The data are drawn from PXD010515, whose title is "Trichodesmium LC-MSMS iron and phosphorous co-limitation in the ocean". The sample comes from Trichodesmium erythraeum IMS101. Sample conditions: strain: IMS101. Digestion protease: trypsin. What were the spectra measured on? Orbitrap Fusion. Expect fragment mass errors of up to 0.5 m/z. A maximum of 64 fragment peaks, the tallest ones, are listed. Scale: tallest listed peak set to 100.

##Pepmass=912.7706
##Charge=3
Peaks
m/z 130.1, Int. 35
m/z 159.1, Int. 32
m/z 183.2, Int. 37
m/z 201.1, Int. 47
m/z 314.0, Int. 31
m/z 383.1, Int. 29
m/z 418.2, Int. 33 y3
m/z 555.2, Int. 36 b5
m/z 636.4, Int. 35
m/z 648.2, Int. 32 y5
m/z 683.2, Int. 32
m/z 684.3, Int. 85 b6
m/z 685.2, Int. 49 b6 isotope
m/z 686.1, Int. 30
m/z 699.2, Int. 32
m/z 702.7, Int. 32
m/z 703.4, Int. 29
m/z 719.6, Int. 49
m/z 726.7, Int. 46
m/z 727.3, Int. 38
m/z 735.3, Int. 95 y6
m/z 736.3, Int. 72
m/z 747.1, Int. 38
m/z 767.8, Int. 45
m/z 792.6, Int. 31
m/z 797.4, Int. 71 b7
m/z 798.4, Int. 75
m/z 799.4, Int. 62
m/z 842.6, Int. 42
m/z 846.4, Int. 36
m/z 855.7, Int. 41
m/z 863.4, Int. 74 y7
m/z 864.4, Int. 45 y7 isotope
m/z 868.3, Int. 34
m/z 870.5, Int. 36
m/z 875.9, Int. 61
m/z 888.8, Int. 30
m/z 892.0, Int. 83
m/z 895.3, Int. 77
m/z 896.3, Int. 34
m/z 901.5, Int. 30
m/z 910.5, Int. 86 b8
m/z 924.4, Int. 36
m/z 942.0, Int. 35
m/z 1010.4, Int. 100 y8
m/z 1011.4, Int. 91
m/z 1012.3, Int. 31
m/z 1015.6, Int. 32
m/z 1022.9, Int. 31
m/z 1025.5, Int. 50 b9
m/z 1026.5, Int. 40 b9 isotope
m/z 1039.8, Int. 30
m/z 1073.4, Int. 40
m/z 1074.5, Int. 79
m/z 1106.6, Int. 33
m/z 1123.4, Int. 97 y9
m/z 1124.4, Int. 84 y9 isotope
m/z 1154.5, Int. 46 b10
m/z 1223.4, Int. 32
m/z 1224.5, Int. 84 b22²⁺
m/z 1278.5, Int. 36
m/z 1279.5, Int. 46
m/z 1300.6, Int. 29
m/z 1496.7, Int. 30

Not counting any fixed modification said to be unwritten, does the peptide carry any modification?
No, there is none to report.

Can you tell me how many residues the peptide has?
Its length is 24 residues.

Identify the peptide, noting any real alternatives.
RNANVEILDEDGSTVLFQSTEENR
Match confidence: secure

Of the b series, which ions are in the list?
b5, b6, b7, b8, b9, b10 and b22.

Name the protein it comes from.
Peptidase-like (Tery_1974, Q113U9), residues 691 to 714; the same sequence is also encoded elsewhere (other genes: 1).